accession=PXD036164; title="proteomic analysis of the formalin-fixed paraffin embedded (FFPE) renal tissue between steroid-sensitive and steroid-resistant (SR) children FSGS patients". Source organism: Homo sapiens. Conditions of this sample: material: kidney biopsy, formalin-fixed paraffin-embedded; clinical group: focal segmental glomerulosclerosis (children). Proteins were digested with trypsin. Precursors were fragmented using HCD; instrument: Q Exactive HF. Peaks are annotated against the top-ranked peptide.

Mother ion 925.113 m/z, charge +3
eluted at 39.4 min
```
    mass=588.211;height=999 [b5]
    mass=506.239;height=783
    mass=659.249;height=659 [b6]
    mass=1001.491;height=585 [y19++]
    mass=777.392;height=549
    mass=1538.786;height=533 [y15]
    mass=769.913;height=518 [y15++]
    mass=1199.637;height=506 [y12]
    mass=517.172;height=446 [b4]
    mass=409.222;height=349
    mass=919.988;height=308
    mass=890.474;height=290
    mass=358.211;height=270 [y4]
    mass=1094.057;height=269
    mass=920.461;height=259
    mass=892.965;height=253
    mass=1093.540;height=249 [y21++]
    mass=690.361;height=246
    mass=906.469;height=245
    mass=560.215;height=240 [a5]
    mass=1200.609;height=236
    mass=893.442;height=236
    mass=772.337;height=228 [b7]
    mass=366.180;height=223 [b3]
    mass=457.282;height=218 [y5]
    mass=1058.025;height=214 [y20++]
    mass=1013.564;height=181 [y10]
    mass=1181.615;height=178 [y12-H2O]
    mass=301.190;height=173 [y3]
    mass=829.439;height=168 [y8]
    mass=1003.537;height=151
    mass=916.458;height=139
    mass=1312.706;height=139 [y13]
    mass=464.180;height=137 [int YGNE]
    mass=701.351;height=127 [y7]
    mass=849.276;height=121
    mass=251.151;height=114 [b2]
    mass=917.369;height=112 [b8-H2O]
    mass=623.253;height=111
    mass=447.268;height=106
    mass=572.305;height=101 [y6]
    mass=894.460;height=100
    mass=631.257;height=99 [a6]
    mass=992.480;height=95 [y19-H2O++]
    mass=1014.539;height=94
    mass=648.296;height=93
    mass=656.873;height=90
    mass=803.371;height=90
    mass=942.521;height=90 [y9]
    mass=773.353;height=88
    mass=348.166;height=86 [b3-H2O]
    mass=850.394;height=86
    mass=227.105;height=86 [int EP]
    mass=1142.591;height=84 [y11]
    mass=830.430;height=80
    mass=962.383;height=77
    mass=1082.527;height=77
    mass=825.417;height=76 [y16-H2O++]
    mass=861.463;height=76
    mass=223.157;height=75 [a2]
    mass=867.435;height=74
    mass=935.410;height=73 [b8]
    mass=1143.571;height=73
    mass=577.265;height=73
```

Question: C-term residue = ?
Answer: K, that is, lysine.

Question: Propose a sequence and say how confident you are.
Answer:
  HIDC[+47.9847]AAIYGNEPEIGEALKEDVGPGK, probability 90%

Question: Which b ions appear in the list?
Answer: b2, b3, b4, b5, b6, b7 and b8.